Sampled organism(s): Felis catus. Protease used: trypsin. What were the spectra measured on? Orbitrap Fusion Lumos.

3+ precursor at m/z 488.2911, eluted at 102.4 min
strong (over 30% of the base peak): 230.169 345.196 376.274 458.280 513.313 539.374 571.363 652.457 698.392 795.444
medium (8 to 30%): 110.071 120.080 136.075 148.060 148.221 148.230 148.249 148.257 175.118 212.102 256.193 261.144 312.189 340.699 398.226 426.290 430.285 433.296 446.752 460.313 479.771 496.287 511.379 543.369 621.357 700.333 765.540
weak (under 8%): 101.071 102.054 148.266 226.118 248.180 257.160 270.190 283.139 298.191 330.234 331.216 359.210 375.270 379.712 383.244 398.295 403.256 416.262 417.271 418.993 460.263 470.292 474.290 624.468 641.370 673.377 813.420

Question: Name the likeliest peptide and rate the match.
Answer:
* [+229.1629]-DLLPPGGAPAGLR (99%)

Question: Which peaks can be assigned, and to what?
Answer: 175.118 -> y1; 212.102 -> internal-PGG; 226.118 -> internal-GAP; 230.169 -> intact tag; 257.160 -> y5++; 270.190 -> y2-H2O; 283.139 -> internal-PGGA; 345.196 -> b1; 398.226 -> y9++; 416.262 -> y4; 430.285 -> a2; 446.752 -> y10++; 458.280 -> b2; 496.287 -> y5-NH3; 513.313 -> y5; 543.369 -> a3; 571.363 -> b3; 641.370 -> y7; 698.392 -> y8; 795.444 -> y9